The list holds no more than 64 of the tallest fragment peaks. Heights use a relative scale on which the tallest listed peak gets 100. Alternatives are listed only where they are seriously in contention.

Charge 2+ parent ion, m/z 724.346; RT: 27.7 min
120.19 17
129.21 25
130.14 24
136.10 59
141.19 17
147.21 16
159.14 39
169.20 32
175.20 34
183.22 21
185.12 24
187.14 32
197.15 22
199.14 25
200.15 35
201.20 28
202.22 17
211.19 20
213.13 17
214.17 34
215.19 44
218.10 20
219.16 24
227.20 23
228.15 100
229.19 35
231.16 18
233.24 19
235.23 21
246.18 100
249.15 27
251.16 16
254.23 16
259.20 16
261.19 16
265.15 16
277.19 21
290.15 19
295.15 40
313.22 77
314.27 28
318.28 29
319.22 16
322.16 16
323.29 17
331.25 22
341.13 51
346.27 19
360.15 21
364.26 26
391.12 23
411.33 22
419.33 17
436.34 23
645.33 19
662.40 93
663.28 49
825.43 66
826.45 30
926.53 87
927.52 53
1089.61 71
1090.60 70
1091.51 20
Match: SGTLYTYPENFR (99%)
Modified residues: none | Molecular formula: C66H94N16O21 | Bonds covered: 8 of 11 | Protein's organism: Apis mellifera | Observed mass: 1446.677 Da
Explained peaks:
120.19 17 imm(F)
129.21 25 n/a
130.14 24 n/a
136.10 59 imm(Y)
141.19 17 n/a
147.21 16 n/a
159.14 39 n/a
169.20 32 n/a
175.20 34 y1
183.22 21 n/a
185.12 24 n/a
187.14 32 n/a
197.15 22 n/a
199.14 25 n/a
200.15 35 n/a
201.20 28 n/a
202.22 17 n/a
211.19 20 n/a
213.13 17 n/a
214.17 34 n/a
215.19 44 n/a
218.10 20 a3
219.16 24 n/a
227.20 23 n/a
228.15 100 b3-H2O
229.19 35 n/a
231.16 18 n/a
233.24 19 n/a
235.23 21 n/a
246.18 100 b3
249.15 27 n/a
251.16 16 n/a
254.23 16 n/a
259.20 16 n/a
261.19 16 n/a
265.15 16 n/a
277.19 21 n/a
290.15 19 n/a
295.15 40 n/a
313.22 77 n/a
314.27 28 n/a
318.28 29 n/a
319.22 16 n/a
322.16 16 y2
323.29 17 n/a
331.25 22 a4
341.13 51 n/a
346.27 19 n/a
360.15 21 n/a
364.26 26 n/a
391.12 23 n/a
411.33 22 n/a
419.33 17 y3-NH3
436.34 23 y3
645.33 19 y5-NH3
662.40 93 y5
663.28 49 y5 M+1
825.43 66 y6
826.45 30 y6 M+1
926.53 87 y7
927.52 53 y7 M+1
1089.61 71 y8
1090.60 70 n/a
1091.51 20 n/a

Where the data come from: Sampled organism(s): Apis mellifera. Hemolymph hemocytes pelleted, washed with EDTA-DPBS or EDTA-ABC, cell-surface shaving with trypsin 1 h at 37°C, supernatant further digested 16 h, Omix tip cleanup; nano LC (uPAC column) on Orbitrap Exploris 240, 60 min DDA shotgun. Recorded for this sample: material: hemocytes; extract: cell-surface tryptic shaving peptides. The digest was prepared with trypsin. The fragmentation method was HCD, and the measurements were made on Orbitrap Exploris 240. Fragment tolerance: 0.5 m/z.